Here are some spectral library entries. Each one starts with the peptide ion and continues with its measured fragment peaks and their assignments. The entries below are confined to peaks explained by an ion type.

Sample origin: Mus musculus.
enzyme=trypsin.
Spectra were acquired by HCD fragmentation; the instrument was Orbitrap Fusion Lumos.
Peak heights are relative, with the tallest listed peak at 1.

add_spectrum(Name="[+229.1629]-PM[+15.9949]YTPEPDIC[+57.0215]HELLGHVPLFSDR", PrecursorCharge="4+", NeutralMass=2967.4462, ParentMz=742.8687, msms={136.076: (0.10, "imm. Y"), 175.119: (0.14, "y1"), 183.149: (0.10, "internal PL-CO"), 211.144: (0.07, "internal PL"), 213.087: (0.05, "internal PD"), 230.170: (0.06, "tag ion"), 367.695: (0.05, "y6^2"), 427.139: (0.05, "internal C[+57.0215]HE"), 474.258: (0.14, "b2"), 524.247: (0.19, "y4"), 637.326: (0.21, "b3"), 674.370: (0.10, "b4-CH4SO"), 717.358: (0.05, "y6-NH3"), 734.383: (1.00, "y6"), 738.369: (0.24, "b4"), 752.302: (0.08, "internal PDIC[+57.0215]HE"), 793.862: (0.06, "b11^2"), 833.451: (0.09, "y7"), 858.383: (0.25, "b12^2"), 900.466: (0.11, "b6-CH4SO"), 914.925: (0.11, "b13^2"), 915.426: (0.13, "b13^2 isotope"), 964.463: (0.19, "b6"), 999.978: (0.06, "b15^2"), 1000.479: (0.10, "b15^2 isotope"), 1027.530: (0.11, "y9"), 1112.545: (0.07, "b8-CH4SO"), 1140.614: (0.06, "y10"), 1176.544: (0.10, "b8"), 1253.698: (0.05, "y11"), 1289.626: (0.05, "b9"), 1449.656: (0.07, "b10")})
Assignment confidence: 95%

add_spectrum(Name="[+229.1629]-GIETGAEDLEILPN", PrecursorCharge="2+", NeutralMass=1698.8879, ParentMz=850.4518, msms={133.061: (0.08, "y1"), 213.087: (0.16, "y2-NH3"), 230.113: (1.00, "y2"), 230.170: (0.18, "tag ion"), 400.276: (0.08, "b2"), 529.319: (0.20, "b3"), 630.366: (0.12, "b4"), 687.388: (0.22, "b5"), 730.429: (0.06, "a6"), 758.425: (0.27, "b6"), 887.467: (0.18, "b7"), 888.471: (0.18, "b7 isotope"), 1002.494: (0.87, "b8"), 1115.578: (0.20, "b9"), 1216.627: (0.08, "a10"), 1244.621: (0.53, "b10"), 1357.707: (0.08, "b11")})
Assignment confidence: 99%

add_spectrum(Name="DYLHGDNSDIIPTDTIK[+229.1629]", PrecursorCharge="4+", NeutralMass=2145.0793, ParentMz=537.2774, msms={171.113: (0.09, "internal PT-CO"), 181.097: (0.04, "internal PT-H2O"), 199.108: (0.07, "internal PT"), 230.170: (0.09, "tag ion"), 251.103: (0.16, "a2"), 279.098: (0.04, "b2"), 296.124: (0.09, "internal PTD-H2O"), 314.135: (0.14, "internal PTD"), 376.276: (1.00, "y1"), 415.182: (0.07, "internal PTDT"), 443.266: (0.05, "y6-H2O^2"), 452.271: (0.04, "y6^2"), 489.360: (0.28, "y2"), 501.245: (0.05, "a4"), 529.240: (0.10, "b4"), 586.262: (0.04, "b5"), 590.407: (0.17, "y3"), 687.423: (0.06, "y4-H2O"), 701.288: (0.07, "b6"), 705.434: (0.15, "y4"), 788.471: (0.06, "y5-H2O"), 806.481: (0.12, "y5"), 815.331: (0.08, "b7"), 885.523: (0.06, "y6-H2O"), 902.363: (0.06, "b8"), 903.534: (0.07, "y6"), 999.378: (0.08, "b9-H2O"), 1000.365: (0.10, "b9-NH3"), 1017.389: (0.60, "b9"), 1102.478: (0.07, "a10"), 1113.448: (0.05, "b10-NH3"), 1130.473: (0.24, "b10"), 1243.556: (0.07, "b11")})
Assignment confidence: 99%

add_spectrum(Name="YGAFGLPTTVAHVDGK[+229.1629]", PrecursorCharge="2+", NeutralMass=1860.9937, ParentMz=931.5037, msms={120.081: (0.18, "imm. F"), 136.076: (0.17, "imm. Y"), 221.092: (0.32, "b2"), 230.170: (0.22, "tag ion"), 276.134: (0.11, "internal GAF"), 282.145: (0.18, "internal PTT-H2O"), 292.129: (0.18, "b3"), 300.156: (0.09, "internal PTT"), 308.172: (0.10, "internal VAH"), 333.156: (0.17, "internal GAFG"), 376.276: (0.15, "y1"), 433.297: (0.95, "y2"), 470.261: (0.09, "internal PTTVA"), 548.324: (0.71, "y3"), 607.320: (0.22, "internal PTTVAH"), 627.356: (0.22, "y10^2"), 647.393: (0.63, "y4"), 784.451: (0.78, "y5"), 855.488: (0.78, "y6"), 954.556: (0.19, "y7"), 1055.604: (0.14, "y8"), 1156.651: (0.13, "y9"), 1235.693: (0.13, "y10-H2O"), 1253.704: (1.00, "y10")})
Assignment confidence: 99%

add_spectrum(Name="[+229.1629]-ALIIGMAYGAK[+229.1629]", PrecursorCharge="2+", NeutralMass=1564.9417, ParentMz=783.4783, msms={230.170: (0.68, "tag ion"), 273.212: (0.20, "a1"), 301.207: (0.58, "b1"), 376.276: (0.36, "y1"), 386.297: (0.19, "a2"), 414.292: (1.00, "b2"), 447.313: (0.11, "y2"), 499.381: (0.17, "a3"), 504.335: (0.37, "y3"), 527.376: (0.87, "b3"), 640.460: (0.37, "b4"), 667.398: (0.37, "y4"), 697.481: (0.42, "b5"), 738.435: (0.30, "y5"), 800.526: (0.07, "a6"), 828.521: (0.32, "b6"), 869.475: (0.16, "y6"), 899.558: (0.31, "b7"), 926.497: (0.75, "y7"), 1034.626: (0.04, "a8"), 1039.581: (0.60, "y8"), 1062.622: (0.12, "b8"), 1119.643: (0.10, "b9"), 1152.665: (0.25, "y9"), 1190.679: (0.04, "b10"), 1265.748: (0.14, "y10")})
Assignment confidence: 99%